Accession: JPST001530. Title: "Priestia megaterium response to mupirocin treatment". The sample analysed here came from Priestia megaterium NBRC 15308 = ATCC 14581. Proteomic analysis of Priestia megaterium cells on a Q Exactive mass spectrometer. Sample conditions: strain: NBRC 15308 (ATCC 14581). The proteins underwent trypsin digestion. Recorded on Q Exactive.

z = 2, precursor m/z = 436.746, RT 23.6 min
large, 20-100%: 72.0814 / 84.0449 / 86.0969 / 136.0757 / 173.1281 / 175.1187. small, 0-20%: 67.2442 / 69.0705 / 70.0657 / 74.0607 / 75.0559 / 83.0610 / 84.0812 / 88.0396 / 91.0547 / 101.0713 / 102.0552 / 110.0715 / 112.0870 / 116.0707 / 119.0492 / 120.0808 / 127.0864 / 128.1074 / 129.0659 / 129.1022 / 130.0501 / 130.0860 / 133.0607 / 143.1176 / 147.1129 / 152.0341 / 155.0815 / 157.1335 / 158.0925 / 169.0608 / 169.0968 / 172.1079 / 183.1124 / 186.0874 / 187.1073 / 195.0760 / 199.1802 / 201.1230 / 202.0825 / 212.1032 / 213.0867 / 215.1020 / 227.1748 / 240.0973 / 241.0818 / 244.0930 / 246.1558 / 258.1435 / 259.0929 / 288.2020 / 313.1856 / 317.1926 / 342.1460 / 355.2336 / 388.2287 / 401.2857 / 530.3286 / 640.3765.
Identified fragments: 175.1187 -> y1 +R, 246.1558 -> y2 +A, 317.1926 -> y3 +A, 388.2287 -> y4 +A, 259.0929 -> b2 +EE, 158.0925 -> y1-NH3, 241.0818 -> b2-H2O, 102.0552 -> a1, 84.0449 -> immonium E-H2O, 86.0969 -> immonium L/I, 112.0870 -> immonium R-NH3
Call: EEIIAAAR (probable) / VDQEIIR (outside chance)
Elemental formula: C37H65N11O13
Backbone bonds with an ion: 5 of 7
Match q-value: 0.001
From protein: ATP synthase subunit b (atpF, A0A0B6AWE3)
Measured neutral mass: 871.477 Da